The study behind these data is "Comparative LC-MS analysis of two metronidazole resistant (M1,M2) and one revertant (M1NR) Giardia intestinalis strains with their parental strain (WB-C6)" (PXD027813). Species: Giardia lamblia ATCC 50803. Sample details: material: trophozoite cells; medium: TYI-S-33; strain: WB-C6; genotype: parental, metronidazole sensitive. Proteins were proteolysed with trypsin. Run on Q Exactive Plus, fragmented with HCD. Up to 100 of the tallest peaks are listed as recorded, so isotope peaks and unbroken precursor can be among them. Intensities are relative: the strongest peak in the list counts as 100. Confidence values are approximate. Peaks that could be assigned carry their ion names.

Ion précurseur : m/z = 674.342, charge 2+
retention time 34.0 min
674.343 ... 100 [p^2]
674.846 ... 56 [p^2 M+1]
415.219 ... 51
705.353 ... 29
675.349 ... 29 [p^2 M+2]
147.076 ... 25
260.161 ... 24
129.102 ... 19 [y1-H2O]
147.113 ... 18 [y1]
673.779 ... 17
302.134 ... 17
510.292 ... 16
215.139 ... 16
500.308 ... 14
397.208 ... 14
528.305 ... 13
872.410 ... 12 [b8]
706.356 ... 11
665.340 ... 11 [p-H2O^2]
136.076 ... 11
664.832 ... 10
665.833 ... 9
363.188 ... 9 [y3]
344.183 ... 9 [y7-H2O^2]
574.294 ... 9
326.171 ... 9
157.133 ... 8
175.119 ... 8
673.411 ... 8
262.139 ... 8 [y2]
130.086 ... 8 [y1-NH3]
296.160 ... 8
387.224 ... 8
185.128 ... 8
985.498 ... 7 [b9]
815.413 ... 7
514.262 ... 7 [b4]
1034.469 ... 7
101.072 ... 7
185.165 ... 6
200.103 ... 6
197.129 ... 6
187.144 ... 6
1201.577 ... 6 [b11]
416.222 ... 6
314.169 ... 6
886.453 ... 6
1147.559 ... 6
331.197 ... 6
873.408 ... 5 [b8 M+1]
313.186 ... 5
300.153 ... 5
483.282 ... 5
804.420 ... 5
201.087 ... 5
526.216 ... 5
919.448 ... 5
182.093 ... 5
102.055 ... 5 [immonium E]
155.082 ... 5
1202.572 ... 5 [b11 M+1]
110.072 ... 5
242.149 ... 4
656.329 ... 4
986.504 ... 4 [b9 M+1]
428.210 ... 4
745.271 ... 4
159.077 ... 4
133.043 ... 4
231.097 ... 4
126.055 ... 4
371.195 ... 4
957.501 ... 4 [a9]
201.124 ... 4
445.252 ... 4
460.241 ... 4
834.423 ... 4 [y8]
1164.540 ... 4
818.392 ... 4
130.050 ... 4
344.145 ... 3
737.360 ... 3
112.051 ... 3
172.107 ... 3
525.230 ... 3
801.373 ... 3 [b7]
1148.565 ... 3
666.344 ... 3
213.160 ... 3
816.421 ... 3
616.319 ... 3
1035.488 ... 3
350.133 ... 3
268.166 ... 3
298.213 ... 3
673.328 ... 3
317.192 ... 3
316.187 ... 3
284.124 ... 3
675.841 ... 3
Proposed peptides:
1) RLEDESAALTDK, probability 99%
Modified residues: none | Explained intensity: 36% | Taxon: Giardia intestinalis